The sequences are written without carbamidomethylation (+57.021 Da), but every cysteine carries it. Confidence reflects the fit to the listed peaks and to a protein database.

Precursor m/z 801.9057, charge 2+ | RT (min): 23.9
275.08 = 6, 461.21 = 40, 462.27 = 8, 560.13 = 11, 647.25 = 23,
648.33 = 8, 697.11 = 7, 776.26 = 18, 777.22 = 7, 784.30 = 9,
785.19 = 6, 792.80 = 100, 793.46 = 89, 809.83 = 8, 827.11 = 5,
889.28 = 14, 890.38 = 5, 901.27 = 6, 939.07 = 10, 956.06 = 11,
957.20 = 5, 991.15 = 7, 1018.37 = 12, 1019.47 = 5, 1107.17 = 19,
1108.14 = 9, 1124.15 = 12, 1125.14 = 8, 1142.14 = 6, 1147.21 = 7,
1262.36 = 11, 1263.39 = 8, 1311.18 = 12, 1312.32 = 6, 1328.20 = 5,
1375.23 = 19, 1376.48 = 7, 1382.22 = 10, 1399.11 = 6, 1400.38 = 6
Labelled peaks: 275.08 y3 +AGK, 461.21 y4 +W, 560.13 y5 +V, 647.25 y6 +S, 776.26 y7 +E, 889.28 y8 +L, 1018.37 y9 +E, 1147.21 y10 +E, 1262.36 y11 +D, 1375.23 y12 +I, 827.11 b7, 956.06 b8 +E, 1142.14 b10 +SV, 697.11 b6-NH3, 939.07 b8-NH3, 792.80 precursor-H2O^2, 462.27 y4+i, 648.33 y6+i, 777.22 y7+i, 890.38 y8+i, 957.20 b8+i, 1019.47 y9+i, 1263.39 y11+i
First choice: QVIDEELESVWAGK (confidence 99%)
Modified residues: none
Chemical formula: C71H111N17O25
Intensity explained: 61%
Bond coverage: 10 of 13
Observed mass: 1601.797 Da

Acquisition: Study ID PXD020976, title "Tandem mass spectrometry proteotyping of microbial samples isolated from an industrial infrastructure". The digestion used trypsin. The experiment used LTQ Orbitrap as its mass spectrometer. Fragment tolerance: 0.5 m/z.